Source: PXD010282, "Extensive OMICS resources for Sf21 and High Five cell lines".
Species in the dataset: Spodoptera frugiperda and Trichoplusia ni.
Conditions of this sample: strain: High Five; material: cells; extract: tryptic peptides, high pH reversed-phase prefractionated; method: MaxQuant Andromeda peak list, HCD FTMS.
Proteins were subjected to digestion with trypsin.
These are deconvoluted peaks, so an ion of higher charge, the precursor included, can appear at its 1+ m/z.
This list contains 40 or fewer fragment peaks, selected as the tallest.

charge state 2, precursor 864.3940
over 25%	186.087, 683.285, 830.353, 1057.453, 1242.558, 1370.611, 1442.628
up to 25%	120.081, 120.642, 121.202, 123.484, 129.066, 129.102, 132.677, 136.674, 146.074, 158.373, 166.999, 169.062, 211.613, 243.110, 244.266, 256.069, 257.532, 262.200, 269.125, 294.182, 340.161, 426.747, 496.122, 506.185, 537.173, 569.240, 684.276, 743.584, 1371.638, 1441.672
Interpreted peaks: Imm-F = 120.081 | int(AG) = 129.066 | y1-H2O = 129.102 | b2-NH3 = 169.062 | b2 = 186.087 | int(QN) = 243.110 | b3-H2O = 269.125 | y2 = 294.182 | b4-H2O = 340.161 | y4 = 569.240 | y5 = 683.285 | y6 = 830.353 | y10 = 1242.558 | y12 = 1370.611 | y13 = 1441.672
Candidates:
* GQTAGAGQNIFNC[Carbamidomethyl]DFK (99%)
Mods: carbamidomethylation on C13; Precursor error: +0.1 ppm; Source protein: Sodium/potassium-transporting ATPase subunit beta-2-like (LOC113500980, A0A7E5WAK8); Organism: Trichoplusia ni